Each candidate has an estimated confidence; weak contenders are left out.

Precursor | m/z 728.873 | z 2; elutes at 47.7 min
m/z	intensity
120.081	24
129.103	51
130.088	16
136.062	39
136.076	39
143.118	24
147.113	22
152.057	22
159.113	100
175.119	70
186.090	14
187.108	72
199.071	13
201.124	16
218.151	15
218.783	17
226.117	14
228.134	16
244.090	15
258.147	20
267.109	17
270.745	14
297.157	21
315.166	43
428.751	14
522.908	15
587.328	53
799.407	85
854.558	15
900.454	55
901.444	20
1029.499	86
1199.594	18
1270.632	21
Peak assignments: 175.119 = y1 +R, 587.328 = y5, 799.407 = y7 +PD, 900.454 = y8 +T, 1029.499 = y9 +E, 1199.594 = y11 +GI, 1270.632 = y12 +A, 187.108 = b2 +SV, 258.147 = b3 +A, 315.166 = b4 +G, 297.157 = b4-H2O, 159.113 = a2, 228.134 = internal VAG
Match: SVAGIETPDQNAVR
ID confidence: 99%
Competing matches: none
Calculated mass: 1455.7318 Da
Intensity explained: 60%
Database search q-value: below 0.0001
Residues whose order the peaks leave open: S1-V2, P8-D9, Q10-V13

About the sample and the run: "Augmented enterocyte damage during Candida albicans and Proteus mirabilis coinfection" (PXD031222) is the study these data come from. Species in the dataset: Candida albicans and Proteus mirabilis HI4320. Recorded for this sample: strain: HI4320; medium: KBM cell culture medium; treatment: none (unconditioned medium); time: 5 h. Proteins were subjected to digestion with trypsin. Acquired on Q Exactive HF.